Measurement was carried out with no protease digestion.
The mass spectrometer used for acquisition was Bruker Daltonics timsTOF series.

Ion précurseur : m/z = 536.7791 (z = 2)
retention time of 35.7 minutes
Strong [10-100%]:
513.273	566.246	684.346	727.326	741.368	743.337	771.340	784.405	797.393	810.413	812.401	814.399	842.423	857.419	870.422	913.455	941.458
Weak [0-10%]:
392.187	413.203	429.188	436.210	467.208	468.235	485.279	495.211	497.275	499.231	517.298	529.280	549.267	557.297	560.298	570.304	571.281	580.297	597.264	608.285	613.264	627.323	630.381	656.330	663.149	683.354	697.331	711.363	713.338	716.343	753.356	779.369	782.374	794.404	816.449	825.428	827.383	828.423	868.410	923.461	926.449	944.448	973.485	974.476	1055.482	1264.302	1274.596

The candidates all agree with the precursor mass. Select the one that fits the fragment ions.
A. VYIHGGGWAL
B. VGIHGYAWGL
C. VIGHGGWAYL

Answer: A

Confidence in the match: 99%
Marked peaks: 485.279 a4+, 513.273 b4+, 570.304 b5+, 627.323 b6+, 684.346 b7+, 697.331 y7+, 810.413 y8+, 842.423 a8+, 870.422 b8+, 913.455 a9+, 923.461 b9-H2O+, 941.458 b9+, 973.485 y9+